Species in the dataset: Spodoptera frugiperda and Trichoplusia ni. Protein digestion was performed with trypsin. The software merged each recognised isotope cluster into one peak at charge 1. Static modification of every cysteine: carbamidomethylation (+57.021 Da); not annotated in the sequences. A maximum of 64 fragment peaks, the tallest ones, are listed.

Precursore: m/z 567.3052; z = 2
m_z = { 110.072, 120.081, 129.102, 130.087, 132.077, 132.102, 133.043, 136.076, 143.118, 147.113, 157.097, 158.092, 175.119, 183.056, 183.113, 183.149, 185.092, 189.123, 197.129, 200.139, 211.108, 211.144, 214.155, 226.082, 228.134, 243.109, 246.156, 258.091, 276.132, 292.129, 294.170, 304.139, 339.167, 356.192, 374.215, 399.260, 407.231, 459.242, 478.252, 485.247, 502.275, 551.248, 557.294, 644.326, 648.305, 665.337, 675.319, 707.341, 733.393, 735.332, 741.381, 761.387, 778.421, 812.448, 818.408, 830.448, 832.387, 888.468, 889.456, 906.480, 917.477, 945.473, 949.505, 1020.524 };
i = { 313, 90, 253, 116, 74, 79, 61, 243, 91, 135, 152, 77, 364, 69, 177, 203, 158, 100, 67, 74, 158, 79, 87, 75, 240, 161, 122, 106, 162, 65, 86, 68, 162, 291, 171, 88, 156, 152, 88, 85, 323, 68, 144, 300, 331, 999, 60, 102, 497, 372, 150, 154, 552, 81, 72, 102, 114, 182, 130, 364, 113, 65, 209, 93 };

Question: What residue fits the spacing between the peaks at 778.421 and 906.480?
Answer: Measured gap 128.059 versus residue mass 128.059: a match to glutamine (Q).

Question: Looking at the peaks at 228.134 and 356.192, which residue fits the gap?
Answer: A residue mass of 128.059, that of glutamine (Q), matches the observed gap of 128.058.

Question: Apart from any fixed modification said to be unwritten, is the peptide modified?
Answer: None to report.

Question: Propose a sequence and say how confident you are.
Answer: LNQLYQQAR, probability 0.99

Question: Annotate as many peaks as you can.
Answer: y1 at 175.12, y2 at 246.16, y3 at 374.22, y4 at 502.28, y5 at 665.34, y6 at 778.42, y7 at 906.48, y8 at 1020.52, b2 at 228.13, b3 at 356.19, y1-NH3 at 158.09, y4-NH3 at 485.25, y5-NH3 at 648.31, y7-NH3 at 889.46, b2-NH3 at 211.11, b3-NH3 at 339.17, a2 at 200.14, int(NQ) at 243.11, int(YQ) at 292.13, imm(Y) at 136.08

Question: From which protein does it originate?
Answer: Unc-112-related protein isoform X2 (LOC118275325, A0A9R0DQN7, Spodoptera frugiperda), residues 228 to 236 (shared; other genes: 2).